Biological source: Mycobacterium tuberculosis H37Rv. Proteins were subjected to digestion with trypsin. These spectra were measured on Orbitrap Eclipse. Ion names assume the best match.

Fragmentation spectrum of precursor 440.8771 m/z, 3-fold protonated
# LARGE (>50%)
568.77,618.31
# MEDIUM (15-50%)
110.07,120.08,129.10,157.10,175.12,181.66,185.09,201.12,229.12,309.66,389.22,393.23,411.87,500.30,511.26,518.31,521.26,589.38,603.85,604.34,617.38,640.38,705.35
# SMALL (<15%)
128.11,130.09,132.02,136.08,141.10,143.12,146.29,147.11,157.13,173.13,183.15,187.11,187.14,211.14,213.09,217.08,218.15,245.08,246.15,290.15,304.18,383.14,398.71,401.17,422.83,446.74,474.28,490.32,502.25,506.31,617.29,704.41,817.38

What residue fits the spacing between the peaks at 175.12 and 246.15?
Gap: 71.03 | Match: alanine (A) | Residue mass: 71.04

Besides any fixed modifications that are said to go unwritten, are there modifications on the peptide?
Negative.

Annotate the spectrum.
mz,ion
175.12,y1+ +R
246.15,y2+ +A
393.23,y3+ +F
506.31,y4+ +I
389.22,y6++ +RD
446.74,y7++ +D
511.26,y8++ +E
568.77,y9++ +D
411.87,y10+++ +P
185.09,b2+ +SP
502.25,y8-H2O++
157.10,a2+
120.08,Imm-F

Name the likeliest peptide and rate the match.
* SPDEDRDIFAR: 0.99